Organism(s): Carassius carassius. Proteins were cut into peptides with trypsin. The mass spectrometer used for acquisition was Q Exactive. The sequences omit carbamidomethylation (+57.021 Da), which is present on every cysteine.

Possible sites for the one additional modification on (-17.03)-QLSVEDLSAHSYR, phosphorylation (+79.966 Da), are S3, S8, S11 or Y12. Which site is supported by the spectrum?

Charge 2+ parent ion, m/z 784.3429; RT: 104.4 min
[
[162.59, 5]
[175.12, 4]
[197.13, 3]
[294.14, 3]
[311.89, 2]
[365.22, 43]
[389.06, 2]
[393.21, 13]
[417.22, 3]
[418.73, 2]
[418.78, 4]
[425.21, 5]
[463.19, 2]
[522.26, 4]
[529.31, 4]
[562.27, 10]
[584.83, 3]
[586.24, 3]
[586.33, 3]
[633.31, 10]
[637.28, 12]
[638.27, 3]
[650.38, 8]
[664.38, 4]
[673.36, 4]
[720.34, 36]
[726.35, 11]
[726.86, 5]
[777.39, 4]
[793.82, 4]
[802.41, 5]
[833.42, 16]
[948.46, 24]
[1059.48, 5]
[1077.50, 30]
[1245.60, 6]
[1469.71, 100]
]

Compatible with y6 at 720.34, y8 at 948.46 and y9 at 1077.50: S3. Not compatible: S8. The ions y6 at 720.34, y8 at 948.46 and y9 at 1077.50 fit S3 and not S11. The site that agrees with y6 at 720.34, y8 at 948.46 and y9 at 1077.50 is S3 and not Y12. S3 is the site: (-17.03)-QLS(+79.97)VEDLSAHSYR.

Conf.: 99%
Matched peaks:
ion	m/z
y1	175.12
a2	197.13
b3-H3PO4	294.14
b4-H3PO4	393.21
y7 2+	417.22
y3	425.21
b5-H3PO4	522.26
y4	562.27
y5	633.31
b6-H3PO4	637.28
y6	720.34
y7	833.42
y8	948.46
y9-H2O	1059.48
y9	1077.50
y11-H3PO4	1245.60